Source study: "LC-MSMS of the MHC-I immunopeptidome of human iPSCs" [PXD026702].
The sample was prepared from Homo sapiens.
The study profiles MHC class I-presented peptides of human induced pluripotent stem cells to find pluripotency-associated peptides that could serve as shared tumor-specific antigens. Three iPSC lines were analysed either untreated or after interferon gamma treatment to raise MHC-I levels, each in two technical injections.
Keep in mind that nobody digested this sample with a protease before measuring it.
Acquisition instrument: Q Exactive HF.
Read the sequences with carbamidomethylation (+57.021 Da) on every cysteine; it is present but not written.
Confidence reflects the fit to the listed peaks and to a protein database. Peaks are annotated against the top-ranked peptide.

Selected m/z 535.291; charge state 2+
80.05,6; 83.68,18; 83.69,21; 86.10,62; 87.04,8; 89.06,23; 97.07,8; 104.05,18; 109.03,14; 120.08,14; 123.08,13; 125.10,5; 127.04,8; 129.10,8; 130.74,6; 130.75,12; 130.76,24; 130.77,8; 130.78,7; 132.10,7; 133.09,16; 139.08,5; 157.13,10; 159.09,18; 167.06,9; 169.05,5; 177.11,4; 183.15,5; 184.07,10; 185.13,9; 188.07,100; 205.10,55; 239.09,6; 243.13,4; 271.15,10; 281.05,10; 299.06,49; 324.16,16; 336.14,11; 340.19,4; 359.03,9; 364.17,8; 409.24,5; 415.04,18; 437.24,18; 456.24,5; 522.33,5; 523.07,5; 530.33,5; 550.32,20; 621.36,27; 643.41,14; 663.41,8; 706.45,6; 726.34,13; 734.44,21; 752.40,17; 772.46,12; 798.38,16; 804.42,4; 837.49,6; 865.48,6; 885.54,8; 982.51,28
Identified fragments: [(86.10, "L/I immonium"), (205.10, "y1"), (621.36, "PPELLA internal"), (734.44, "b7"), (550.32, "b5"), (159.09, "W immonium"), (437.24, "b4"), (104.05, "M immonium"), (324.16, "PPE internal"), (336.14, "y2"), (663.41, "b6"), (865.48, "b8"), (837.49, "a8"), (706.45, "a7"), (183.15, "a2"), (522.33, "a5"), (409.24, "a4"), (340.19, "PEL internal")]
Leading candidate: LPPELLAMW (confidence 0.99)
Mods: none
Elemental formula: C52H80N10O12S
Monoisotopic mass: 1068.5678 Da
Intensity explained: 33%
Cleavages seen: 5 of 8
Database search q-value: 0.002
Taxon: Homo sapiens
Order taken from the database: L1-E4